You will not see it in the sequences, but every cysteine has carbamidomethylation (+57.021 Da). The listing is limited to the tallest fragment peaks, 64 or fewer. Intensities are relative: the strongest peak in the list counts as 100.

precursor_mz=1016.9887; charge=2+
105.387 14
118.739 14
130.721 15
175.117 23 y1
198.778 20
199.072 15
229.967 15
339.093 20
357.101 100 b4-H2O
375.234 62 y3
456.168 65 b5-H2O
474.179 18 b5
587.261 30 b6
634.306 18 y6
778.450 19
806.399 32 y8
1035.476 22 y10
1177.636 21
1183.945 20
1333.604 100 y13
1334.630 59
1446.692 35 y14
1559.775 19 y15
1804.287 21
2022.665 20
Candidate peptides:
* DDGSVLLGLQNDTASGDISR (prob. 90%)
Elemental formula: C82H137N25O35 | Calculated mass: 2031.9709 Da | Precursor error: -4.0 ppm | Matched intensity: 66% | Bonds covered: 8 of 19 | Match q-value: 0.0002 | Species: Streptomyces coelicolor | Order not fixed by the main ion series: D1-V5, G8-Q10, N11-D12, T13-A14, S15-D17, I18-S19

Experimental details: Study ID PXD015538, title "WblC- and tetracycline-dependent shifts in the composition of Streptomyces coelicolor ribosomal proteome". Species: Streptomyces coelicolor A3(2). Experimental condition: strain: A3(2); material: 70S ribosome fraction; genotype: wild type; treatment: untreated. Proteolysis: trypsin. Fragmentation was carried out by HCD, with Q Exactive as the instrument.